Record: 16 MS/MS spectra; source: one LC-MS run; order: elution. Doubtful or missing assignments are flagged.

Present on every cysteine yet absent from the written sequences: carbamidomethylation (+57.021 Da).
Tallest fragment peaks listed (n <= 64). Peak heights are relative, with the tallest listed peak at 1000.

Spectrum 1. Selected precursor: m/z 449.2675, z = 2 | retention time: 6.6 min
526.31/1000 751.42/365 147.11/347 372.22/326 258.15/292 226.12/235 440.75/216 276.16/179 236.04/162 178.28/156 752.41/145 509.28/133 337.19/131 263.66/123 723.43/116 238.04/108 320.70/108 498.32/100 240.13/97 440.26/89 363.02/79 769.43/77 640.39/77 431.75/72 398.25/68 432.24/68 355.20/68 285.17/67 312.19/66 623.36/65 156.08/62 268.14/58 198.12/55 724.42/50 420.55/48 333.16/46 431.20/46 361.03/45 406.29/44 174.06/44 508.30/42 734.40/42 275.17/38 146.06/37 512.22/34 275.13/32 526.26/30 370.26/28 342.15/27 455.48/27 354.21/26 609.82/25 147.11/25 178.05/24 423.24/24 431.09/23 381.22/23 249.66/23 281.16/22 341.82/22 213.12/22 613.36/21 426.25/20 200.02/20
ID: QRIQPQK
Match confidence: very high
Other contenders: nothing close
Peak identities: 526.31 b(4), 751.42 b(6), 147.11 y(1), 372.22 y(3), 258.15 y(2)-NH3, 226.12 internal-QP, 440.75 parent-NH3++, 509.28 b(4)-NH3, 263.66 b(4)++, 723.43 a(6), 498.32 a(4), 440.26 parent-H2O++, 398.25 b(3), 355.20 y(3)-NH3, 285.17 b(2), 312.19 b(5)++, 623.36 b(5), 268.14 b(2)-NH3, 198.12 internal-QP-CO, 508.30 b(4)-H2O, 734.40 b(6)-NH3, 275.17 y(2), 370.26 a(3), 354.21 y(3)-H2O, 381.22 b(3)-NH3, 613.36 y(5)

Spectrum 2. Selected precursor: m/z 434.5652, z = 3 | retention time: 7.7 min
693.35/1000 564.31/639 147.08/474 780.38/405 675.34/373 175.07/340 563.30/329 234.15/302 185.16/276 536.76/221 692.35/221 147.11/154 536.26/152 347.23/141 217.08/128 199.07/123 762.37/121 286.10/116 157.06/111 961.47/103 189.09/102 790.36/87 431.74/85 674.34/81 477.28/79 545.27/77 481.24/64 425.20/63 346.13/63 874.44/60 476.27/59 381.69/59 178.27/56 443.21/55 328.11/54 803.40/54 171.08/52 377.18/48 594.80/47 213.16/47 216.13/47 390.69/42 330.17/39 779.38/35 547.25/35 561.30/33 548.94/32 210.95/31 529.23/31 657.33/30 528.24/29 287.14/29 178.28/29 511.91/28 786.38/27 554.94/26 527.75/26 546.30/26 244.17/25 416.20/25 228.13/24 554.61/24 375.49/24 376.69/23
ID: LVQSAQNEREK
Match confidence: very high
Other contenders: nothing close
Peak identities: 675.34 y(5), 185.16 a(2), 536.76 y(9)-NH3++, 147.11 y(1), 536.26 y(9)-H2O++, 961.47 y(8), 545.27 y(9)++, 481.24 y(8)++, 874.44 y(7), 803.40 y(6), 594.80 y(10)++, 213.16 b(2), 561.30 y(4), 529.23 internal-NERE, 657.33 y(5)-H2O, 287.14 internal-QSA, 786.38 y(6)-NH3

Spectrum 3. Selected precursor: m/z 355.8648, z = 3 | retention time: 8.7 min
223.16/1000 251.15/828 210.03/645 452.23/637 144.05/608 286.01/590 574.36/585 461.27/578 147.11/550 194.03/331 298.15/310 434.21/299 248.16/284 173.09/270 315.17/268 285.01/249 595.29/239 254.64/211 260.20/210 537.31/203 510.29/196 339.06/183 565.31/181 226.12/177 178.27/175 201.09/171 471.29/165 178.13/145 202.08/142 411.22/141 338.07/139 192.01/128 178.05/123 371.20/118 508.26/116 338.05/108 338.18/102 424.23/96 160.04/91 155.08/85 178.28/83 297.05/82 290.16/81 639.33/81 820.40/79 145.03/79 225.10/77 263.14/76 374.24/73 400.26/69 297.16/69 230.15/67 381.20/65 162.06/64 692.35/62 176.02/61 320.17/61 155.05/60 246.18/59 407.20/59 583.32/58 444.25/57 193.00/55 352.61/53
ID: SHRVDPQVK
Match confidence: high
Other contenders: nothing close
Peak identities: 147.11 y(1), 298.15 b(5)++, 595.29 b(5), 471.29 y(4), 820.40 b(7), 225.10 b(2), 374.24 y(3), 381.20 b(3), 692.35 b(6), 246.18 y(2)

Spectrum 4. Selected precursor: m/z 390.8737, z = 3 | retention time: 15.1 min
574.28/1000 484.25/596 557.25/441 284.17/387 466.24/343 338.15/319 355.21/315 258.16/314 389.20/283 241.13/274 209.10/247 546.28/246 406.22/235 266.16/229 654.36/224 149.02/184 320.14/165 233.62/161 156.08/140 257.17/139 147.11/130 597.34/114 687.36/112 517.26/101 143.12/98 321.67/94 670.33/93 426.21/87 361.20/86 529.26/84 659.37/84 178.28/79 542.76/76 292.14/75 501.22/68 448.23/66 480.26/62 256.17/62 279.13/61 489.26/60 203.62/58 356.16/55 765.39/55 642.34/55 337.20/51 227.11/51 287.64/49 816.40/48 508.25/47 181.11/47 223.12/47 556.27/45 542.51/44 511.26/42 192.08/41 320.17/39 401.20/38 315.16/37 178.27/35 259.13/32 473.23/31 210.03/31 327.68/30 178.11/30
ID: TRMQGLEAHK
Match confidence: very high
Other contenders: nothing close
Peak identities: 574.28 b(5), 484.25 y(4), 557.25 b(5)-NH3, 284.17 y(2), 466.24 y(4)-H2O, 338.15 internal-EAH, 355.21 y(3), 258.16 b(2), 389.20 b(3), 241.13 b(2)-NH3, 209.10 internal-AH, 546.28 a(5), 266.16 y(2)-H2O, 654.36 y(6), 320.14 internal-EAH-H2O, 233.62 y(4)-H2O++, 147.11 y(1), 597.34 y(5), 687.36 b(6), 517.26 b(4), 670.33 b(6)-NH3, 361.20 a(3), 659.37 a(6), 448.23 y(8)-H2O++, 279.13 b(5)-NH3++, 489.26 a(4), 765.39 y(7)-NH3, 337.20 y(3)-H2O, 287.64 b(5)++, 816.40 b(7), 181.11 internal-AH-CO, 556.27 b(5)-H2O, 259.13 b(4)++, 473.23 internal-RMQG, 327.68 y(6)++, 178.11 y(3)++

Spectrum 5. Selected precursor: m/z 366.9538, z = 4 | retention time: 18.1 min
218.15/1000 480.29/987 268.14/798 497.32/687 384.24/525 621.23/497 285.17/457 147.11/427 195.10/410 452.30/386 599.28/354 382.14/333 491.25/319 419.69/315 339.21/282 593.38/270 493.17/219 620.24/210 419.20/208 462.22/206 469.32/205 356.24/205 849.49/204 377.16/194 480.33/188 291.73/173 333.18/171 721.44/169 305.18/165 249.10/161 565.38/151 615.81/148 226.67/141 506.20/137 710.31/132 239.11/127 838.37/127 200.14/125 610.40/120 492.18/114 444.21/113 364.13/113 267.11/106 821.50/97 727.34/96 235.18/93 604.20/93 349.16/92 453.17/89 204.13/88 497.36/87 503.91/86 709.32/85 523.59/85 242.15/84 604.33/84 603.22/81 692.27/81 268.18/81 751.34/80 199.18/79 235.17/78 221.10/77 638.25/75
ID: QRVLIQQHEDAK
Match confidence: very high
Other contenders: nothing close
Peak identities: 218.15 y(2), 480.29 b(4)-NH3, 268.14 b(2)-NH3, 497.32 b(4), 384.24 b(3), 285.17 b(2), 147.11 y(1), 599.28 y(5), 382.14 internal-HED, 419.69 y(7)-NH3++, 593.38 b(5)-NH3, 419.20 y(7)-H2O++, 462.22 y(4), 469.32 a(4), 356.24 a(3), 849.49 b(7)-NH3, 333.18 y(3), 721.44 b(6)-NH3, 249.10 internal-HE-H2O, 615.81 b(10)-NH3++, 710.31 y(6)-NH3, 239.11 internal-HE-CO, 838.37 y(7)-NH3, 200.14 y(2)-H2O, 610.40 b(5), 444.21 y(4)-H2O, 364.13 internal-HED-H2O, 267.11 internal-HE, 727.34 y(6), 453.17 internal-HEDA, 709.32 y(6)-H2O, 242.15 internal-IQ

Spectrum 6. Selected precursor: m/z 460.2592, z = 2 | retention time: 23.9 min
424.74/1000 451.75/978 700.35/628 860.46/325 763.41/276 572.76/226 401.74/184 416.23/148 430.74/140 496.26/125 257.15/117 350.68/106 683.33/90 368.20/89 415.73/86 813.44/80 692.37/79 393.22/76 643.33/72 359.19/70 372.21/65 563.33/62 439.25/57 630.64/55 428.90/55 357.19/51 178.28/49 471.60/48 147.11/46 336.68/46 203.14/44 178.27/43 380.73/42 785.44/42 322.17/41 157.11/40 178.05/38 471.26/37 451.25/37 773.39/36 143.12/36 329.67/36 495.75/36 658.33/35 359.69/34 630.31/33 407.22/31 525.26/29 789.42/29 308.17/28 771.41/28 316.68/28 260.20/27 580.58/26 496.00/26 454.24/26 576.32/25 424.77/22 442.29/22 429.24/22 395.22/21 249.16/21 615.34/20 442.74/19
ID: no peptide assigned

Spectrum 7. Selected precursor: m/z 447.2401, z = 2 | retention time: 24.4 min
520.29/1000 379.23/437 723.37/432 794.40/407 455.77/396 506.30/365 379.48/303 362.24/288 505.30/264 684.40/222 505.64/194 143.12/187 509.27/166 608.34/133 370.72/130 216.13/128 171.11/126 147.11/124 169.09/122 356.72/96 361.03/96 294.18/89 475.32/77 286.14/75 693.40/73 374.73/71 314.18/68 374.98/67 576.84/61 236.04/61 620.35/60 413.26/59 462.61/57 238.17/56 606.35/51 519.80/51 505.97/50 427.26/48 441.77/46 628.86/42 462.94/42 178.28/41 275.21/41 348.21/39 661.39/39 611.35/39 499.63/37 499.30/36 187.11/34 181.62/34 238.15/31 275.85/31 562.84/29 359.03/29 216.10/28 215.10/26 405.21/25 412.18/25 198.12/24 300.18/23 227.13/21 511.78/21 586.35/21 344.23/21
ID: VADVSQFK
Match confidence: very high
Other contenders: nothing close
Peak identities: 723.37 y(6), 794.40 y(7), 143.12 a(2), 509.27 y(4), 608.34 y(5), 171.11 b(2), 147.11 y(1), 294.18 y(2), 286.14 b(3), 405.21 y(3)-NH3

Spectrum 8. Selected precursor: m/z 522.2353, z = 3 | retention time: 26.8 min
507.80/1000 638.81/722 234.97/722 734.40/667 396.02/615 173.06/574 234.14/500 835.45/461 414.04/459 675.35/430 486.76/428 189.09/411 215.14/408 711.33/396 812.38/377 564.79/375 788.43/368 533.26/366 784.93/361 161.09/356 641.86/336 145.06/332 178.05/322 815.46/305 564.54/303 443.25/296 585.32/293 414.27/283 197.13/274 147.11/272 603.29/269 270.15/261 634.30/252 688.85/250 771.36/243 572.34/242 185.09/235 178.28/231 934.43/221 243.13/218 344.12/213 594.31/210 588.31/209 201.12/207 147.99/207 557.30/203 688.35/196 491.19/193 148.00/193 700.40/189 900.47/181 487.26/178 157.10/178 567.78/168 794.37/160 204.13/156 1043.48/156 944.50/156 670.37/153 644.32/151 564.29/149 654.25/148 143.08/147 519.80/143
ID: NNDFYVTGESYAGK
Match confidence: high
Other contenders: nothing close
Peak identities: 711.33 y(7), 812.38 y(8), 147.11 y(1), 344.12 b(3), 491.19 b(4), 794.37 y(8)-H2O, 204.13 y(2), 654.25 b(5)

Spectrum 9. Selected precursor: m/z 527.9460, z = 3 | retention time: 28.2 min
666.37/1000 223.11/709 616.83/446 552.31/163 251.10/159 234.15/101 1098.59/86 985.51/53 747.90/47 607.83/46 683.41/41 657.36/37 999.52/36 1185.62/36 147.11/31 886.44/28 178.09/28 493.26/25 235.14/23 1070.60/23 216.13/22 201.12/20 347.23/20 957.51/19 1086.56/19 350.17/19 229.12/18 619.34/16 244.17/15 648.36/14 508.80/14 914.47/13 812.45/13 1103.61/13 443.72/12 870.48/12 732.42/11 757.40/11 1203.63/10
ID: SYVESQRLSNALSK
Match confidence: very high
Other contenders: nothing close
Peak identities: 666.37 y(12)++, 223.11 a(2), 616.83 y(11)++, 552.31 y(10)++, 251.10 b(2), 234.15 y(2), 747.90 y(13)++, 607.83 y(11)-H2O++, 657.36 y(12)-H2O++, 147.11 y(1), 216.13 y(2)-H2O, 201.12 y(4)-NH3++, 347.23 y(3), 350.17 b(3), 229.12 internal-VE, 619.34 y(6), 508.80 y(9)++, 1103.61 y(10), 732.42 y(7)

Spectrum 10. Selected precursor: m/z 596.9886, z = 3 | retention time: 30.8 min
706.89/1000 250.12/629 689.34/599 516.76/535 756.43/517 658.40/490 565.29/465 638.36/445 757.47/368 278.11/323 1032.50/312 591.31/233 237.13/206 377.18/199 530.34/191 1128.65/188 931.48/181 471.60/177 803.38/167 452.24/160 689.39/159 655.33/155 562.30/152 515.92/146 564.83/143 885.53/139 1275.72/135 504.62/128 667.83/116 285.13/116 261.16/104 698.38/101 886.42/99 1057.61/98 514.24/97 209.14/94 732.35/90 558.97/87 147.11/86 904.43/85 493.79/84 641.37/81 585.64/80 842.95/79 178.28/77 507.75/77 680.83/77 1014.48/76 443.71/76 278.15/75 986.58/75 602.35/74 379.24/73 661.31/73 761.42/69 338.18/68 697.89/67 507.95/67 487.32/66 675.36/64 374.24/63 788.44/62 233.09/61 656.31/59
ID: NYVHFAATQVQNRIK
Match confidence: very high
Other contenders: nothing close
Peak identities: 706.89 y(12)++, 250.12 a(2), 756.43 y(13)++, 658.40 y(5), 638.36 y(11)++, 757.47 y(6), 278.11 b(2), 591.31 parent-NH3+++, 377.18 b(3), 530.34 y(4), 1128.65 y(10), 471.60 y(12)+++, 803.38 b(7), 564.83 y(10)++, 885.53 y(7), 1275.72 y(11), 504.62 y(13)+++, 285.13 internal-HF, 698.38 y(12)-NH3++, 886.42 b(8)-H2O, 1057.61 y(9), 514.24 b(4), 732.35 b(6), 558.97 y(14)+++, 147.11 y(1), 904.43 b(8), 493.79 y(8)++, 641.37 y(5)-NH3, 1014.48 b(9)-H2O, 443.71 b(8)-H2O++, 986.58 y(8), 379.24 y(6)++, 661.31 b(5), 697.89 y(12)-H2O++
Likely interfering peptide: HVLTSHIDEPPTQNQSDLLNK [z=4] - 237.13 b(2), 261.16 y(2), 374.24 y(3), 487.32 y(4), 602.35 y(5), 675.36 b(6), 689.39 y(6), 788.44 b(7), 931.48 y(8)

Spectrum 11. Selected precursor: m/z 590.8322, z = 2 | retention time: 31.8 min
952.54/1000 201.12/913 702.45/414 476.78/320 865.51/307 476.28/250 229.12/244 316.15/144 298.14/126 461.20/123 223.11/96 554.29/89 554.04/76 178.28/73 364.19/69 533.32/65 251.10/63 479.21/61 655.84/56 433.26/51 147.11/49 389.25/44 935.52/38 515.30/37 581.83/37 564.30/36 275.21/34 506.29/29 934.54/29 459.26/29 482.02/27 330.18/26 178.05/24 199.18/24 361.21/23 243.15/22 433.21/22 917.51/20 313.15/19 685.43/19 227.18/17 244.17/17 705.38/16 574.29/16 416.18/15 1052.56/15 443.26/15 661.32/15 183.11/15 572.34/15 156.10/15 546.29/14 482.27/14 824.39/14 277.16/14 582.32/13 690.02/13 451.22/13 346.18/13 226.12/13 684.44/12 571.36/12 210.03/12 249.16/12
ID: DISYLISNKK
Match confidence: very high
Other contenders: nothing close
Peak identities: 952.54 y(8), 201.12 a(2), 702.45 y(6), 476.78 y(8)++, 865.51 y(7), 476.28 y(4), 229.12 b(2), 316.15 b(3), 298.14 b(3)-H2O, 461.20 b(4)-H2O, 223.11 internal-SY-CO, 364.19 internal-ISY, 533.32 y(9)++, 251.10 internal-SY, 479.21 b(4), 433.26 y(7)++, 147.11 y(1), 389.25 y(3), 935.52 y(8)-NH3, 581.83 parent-H2O++, 275.21 y(2), 934.54 y(8)-H2O, 459.26 y(4)-NH3, 330.18 internal-SNK, 199.18 internal-LI-CO, 243.15 internal-NK, 685.43 y(6)-NH3, 227.18 internal-LI, 705.38 b(6), 574.29 b(5)-H2O, 443.26 internal-ISNK, 572.34 y(5)-NH3, 277.16 internal-YL, 582.32 parent-NH3++, 451.22 a(4), 346.18 internal-ISY-H2O, 684.44 y(6)-H2O, 571.36 y(5)-H2O, 249.16 internal-YL-CO

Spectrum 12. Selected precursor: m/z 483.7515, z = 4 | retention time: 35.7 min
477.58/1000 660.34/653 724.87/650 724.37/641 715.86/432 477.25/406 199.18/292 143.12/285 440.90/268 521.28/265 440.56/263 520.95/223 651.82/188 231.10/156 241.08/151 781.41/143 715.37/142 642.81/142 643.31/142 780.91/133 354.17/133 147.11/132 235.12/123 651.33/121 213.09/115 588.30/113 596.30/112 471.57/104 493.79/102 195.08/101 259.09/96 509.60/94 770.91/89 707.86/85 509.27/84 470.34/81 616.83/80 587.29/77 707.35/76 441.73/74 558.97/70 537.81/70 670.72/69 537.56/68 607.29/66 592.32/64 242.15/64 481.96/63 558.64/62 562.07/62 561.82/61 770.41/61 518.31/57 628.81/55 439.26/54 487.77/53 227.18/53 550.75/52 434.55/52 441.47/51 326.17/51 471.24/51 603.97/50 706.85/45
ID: EELIQSMDRVDREIAK
Match confidence: high
Other contenders: nothing close
Peak identities: 660.34 y(11)++, 724.87 y(12)++ 13C, 724.37 y(12)++, 715.86 y(12)-NH3++, 440.90 y(11)+++ 13C, 521.28 y(13)+++ 13C, 440.56 y(11)+++, 520.95 y(13)+++, 231.10 a(2), 241.08 b(2)-H2O, 781.41 y(13)++ 13C, 715.37 y(12)-H2O++, 780.91 y(13)++, 354.17 b(3)-H2O, 147.11 y(1), 596.30 b(5)-NH3, 493.79 y(8)++, 259.09 b(2), 616.83 y(10)++, 558.97 y(14)+++ 13C, 558.64 y(14)+++

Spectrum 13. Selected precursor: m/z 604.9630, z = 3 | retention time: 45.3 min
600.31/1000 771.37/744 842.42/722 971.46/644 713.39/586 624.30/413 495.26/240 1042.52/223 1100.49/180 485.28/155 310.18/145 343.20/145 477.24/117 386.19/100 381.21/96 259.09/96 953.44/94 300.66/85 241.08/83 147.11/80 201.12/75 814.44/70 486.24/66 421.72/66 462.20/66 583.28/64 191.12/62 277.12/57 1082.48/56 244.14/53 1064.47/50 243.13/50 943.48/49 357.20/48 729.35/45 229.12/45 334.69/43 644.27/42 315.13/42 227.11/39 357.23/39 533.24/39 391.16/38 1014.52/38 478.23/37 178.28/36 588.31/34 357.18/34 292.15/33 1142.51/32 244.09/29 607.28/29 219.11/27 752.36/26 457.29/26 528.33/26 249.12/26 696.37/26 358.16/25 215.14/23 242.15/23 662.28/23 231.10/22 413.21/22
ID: SRLQDLEEAFENAYK
Match confidence: very high
Other contenders: nothing close
Peak identities: 600.31 b(5), 771.37 y(6), 713.39 b(6), 624.30 y(5), 495.26 y(4), 1042.52 b(9), 1100.49 y(9), 485.28 b(4), 310.18 y(2), 477.24 b(8)-H2O++, 386.19 y(6)++, 381.21 y(3), 259.09 internal-EE, 953.44 y(8)-H2O, 300.66 b(5)++, 241.08 internal-EE-H2O, 147.11 y(1), 201.12 internal-DL-CO, 486.24 b(8)++, 421.72 b(7)++, 462.20 internal-AFEN, 583.28 b(5)-NH3, 191.12 internal-AF-CO, 277.12 internal-FE, 1082.48 y(9)-H2O, 244.14 b(2), 243.13 internal-LE, 357.20 b(6)++, 229.12 internal-DL, 315.13 internal-ENA, 227.11 b(2)-NH3, 357.23 b(3), 391.16 internal-FEN, 1014.52 a(9), 478.23 y(4)-NH3, 357.18 internal-LQD, 292.15 b(5)-NH3++, 244.09 internal-QD, 219.11 internal-AF, 752.36 b(13)++, 457.29 a(4), 249.12 internal-FE-CO, 696.37 b(6)-NH3, 358.16 internal-DLE, 215.14 internal-LE-CO, 242.15 internal-LQ, 231.10 internal-EE-CO, 413.21 b(7)-NH3++

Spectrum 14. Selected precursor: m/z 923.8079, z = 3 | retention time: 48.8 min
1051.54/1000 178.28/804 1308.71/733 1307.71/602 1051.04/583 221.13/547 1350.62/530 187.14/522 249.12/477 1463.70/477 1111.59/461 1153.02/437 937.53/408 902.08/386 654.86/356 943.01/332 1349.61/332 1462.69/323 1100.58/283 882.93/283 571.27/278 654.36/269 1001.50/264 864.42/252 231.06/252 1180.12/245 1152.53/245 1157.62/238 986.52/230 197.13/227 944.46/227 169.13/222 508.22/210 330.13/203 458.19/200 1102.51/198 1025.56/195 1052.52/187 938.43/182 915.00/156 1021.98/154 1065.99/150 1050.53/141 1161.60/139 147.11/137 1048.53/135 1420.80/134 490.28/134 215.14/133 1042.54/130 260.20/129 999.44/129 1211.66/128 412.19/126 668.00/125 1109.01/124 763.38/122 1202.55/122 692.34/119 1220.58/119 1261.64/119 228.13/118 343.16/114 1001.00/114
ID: TFYPFAGHDLAELPVSSPLCHAVLK
Match confidence: high
Other contenders: nothing close
Peak identities: 1308.71 y(12) 13C, 1307.71 y(12), 221.13 a(2), 1350.62 b(12) 13C, 249.12 b(2), 1463.70 b(13) 13C, 1111.59 y(10), 937.53 y(8), 654.86 y(12)++ 13C, 1349.61 b(12), 1462.69 b(13), 654.36 y(12)++, 864.42 b(16)-H2O++, 147.11 y(1), 1420.80 y(13), 260.20 y(2), 412.19 b(3), 1202.55 b(11)-H2O, 1220.58 b(11)

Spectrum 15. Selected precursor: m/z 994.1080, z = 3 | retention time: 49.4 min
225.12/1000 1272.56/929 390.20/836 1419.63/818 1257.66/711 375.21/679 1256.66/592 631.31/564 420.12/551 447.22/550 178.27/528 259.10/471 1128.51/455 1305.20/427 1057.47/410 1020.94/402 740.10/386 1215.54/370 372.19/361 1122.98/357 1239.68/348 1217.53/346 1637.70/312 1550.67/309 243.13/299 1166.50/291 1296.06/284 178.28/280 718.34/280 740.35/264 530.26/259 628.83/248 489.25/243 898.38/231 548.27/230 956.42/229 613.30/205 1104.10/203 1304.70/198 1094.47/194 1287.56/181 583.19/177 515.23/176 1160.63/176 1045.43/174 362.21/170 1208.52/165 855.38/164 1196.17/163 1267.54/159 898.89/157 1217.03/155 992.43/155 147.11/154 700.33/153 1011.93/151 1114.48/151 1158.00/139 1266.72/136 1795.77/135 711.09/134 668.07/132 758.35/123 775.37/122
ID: [Acetyl]-SLFGTTSGFGTSGTSMFGSATTDNHNPMK
Match confidence: very high
Other contenders: nothing close
Peak identities: 225.12 b(2)-H2O, 1272.56 y(12), 390.20 b(3), 1419.63 y(13), 375.21 y(3), 631.31 b(6)-H2O, 447.22 b(4), 1128.51 y(10), 1057.47 y(9), 1020.94 y(20)++, 1215.54 y(11), 372.19 b(3)-H2O, 1122.98 y(22)++, 1217.53 y(24)++ 13C, 1637.70 y(15), 1550.67 y(14), 243.13 b(2), 1166.50 y(23)++, 1296.06 y(26)++, 718.34 b(7)-H2O, 740.35 y(6), 530.26 b(5)-H2O, 489.25 y(4), 548.27 b(5), 956.42 y(8), 1094.47 y(21)++, 1287.56 y(26)-NH3++, 362.21 a(3), 1208.52 y(24)-NH3++, 855.38 y(7), 1267.54 y(25)++, 1217.03 y(24)++, 992.43 y(19)++, 147.11 y(1), 1011.93 y(20)-H2O++, 1114.48 y(22)-NH3++, 1795.77 y(17), 775.37 b(8)-H2O

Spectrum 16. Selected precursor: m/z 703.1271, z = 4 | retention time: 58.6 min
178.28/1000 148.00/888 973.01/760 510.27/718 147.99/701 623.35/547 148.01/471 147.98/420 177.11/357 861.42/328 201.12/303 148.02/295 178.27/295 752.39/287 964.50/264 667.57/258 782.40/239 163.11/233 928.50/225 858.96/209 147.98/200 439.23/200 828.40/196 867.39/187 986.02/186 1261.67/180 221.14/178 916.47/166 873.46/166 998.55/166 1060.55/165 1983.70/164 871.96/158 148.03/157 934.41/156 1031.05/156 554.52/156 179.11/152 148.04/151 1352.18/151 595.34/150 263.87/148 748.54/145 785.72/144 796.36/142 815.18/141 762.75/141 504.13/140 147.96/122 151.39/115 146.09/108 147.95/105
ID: QLREYQELMNVKLALDIEIATYR
Match confidence: high
Other contenders: nothing close
Peak identities: 973.01 b(16)++, 510.27 y(4), 623.35 y(5), 752.39 y(6), 964.50 b(16)-NH3++, 858.96 b(14)++, 439.23 y(3), 1060.55 b(8)

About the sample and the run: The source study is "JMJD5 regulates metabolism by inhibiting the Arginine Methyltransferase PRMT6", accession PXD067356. Species in the dataset: Homo sapiens and Mus musculus. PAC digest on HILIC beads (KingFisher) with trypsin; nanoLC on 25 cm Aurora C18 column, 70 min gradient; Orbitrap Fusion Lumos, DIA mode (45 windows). The sample: genotype: JMJD5 wild type. Peptides were produced with trypsin as the protease. Data were collected with HCD fragmentation on Orbitrap Fusion Lumos.